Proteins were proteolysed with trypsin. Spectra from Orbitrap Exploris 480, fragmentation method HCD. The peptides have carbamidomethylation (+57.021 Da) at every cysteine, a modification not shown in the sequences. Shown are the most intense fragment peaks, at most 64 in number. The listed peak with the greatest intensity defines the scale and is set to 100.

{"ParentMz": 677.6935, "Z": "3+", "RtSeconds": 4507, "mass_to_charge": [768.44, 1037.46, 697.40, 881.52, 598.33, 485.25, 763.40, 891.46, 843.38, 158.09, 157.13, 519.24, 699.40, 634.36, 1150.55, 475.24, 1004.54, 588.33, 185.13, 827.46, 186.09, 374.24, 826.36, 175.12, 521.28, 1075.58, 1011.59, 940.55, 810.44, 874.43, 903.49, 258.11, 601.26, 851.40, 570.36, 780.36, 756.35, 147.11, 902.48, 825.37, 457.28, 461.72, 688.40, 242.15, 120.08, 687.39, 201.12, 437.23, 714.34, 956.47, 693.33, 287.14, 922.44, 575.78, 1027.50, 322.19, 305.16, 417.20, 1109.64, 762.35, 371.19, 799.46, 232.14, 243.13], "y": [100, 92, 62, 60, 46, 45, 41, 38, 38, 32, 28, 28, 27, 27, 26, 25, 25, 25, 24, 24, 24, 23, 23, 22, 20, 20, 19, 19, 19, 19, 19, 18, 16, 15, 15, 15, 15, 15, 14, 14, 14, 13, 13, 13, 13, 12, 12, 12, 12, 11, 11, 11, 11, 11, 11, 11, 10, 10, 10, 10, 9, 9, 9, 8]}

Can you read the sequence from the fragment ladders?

Precursor m/z = 677.6935, charge = 3+, neutral mass = 2030.059 Da.

y ladder as read from the C-terminus, with water plus a proton (19.018) as the base:
y1 175.12: +156.10 = R
y2 322.19: +147.07 = F
y3 485.25: +163.06 = Y
y4 598.33: +113.08 = L/I
y5 697.40: +99.07 = V
y6 768.44: +71.04 = A
y7 881.52: +113.08 = L/I
y9 1109.64: +228.12 = a gap that fits D + L/I, or E + V (order open)
MH+ - last y ion: 921.43 = residues not identified by this step

b ions in order from the N-terminus, measured from a proton (1.007):
b? 693.33: +692.32 = residues not identified by this step
b? 780.36: +87.03 = S
b? 851.40: +71.04 = A
b? 922.44: +71.04 = A
b? 1037.46: +115.02 = D
b? 1150.55: +113.09 = L/I

That gives [692.32 Da]SAADLLAVLYFR; these steps do not settle the rest. L is written for L/I.

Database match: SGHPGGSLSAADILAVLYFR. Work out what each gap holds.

SGHPGGSL accounts for the 692.32 gap (calc. 692.324).
Its calculated mass is 2030.059 Da, and the precursor gives 2030.059.

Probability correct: 0.99
Peaks accounted for: y6 at 768.44 | b12 at 1037.46 | y5 at 697.40 | y7 at 881.52 | y4 at 598.33 | y3 at 485.25 | y1-17 at 158.09 | b12^2+ at 519.24 | b13 at 1150.55 | y1 at 175.12 | int AAD at 258.11 | b10 at 851.40 | b9 at 780.36 | b11^2+ at 461.72 | imm F at 120.08 | int SL at 201.12 | b8 at 693.33 | b11 at 922.44 | b13^2+ at 575.78 | y2 at 322.19 | y2-17 at 305.16 | b10-18^2+ at 417.20 | y9 at 1109.64 | b9-18 at 762.35 | int AADI at 371.19
Probable second peptide in the scan: ALSNLGISGITVSQVLGWGR/3 at m/z 676.71, with b2 at 185.13 | y2 at 232.14 | y4 at 475.24 | y5 at 588.33 | y6 at 687.39 | y8 at 902.48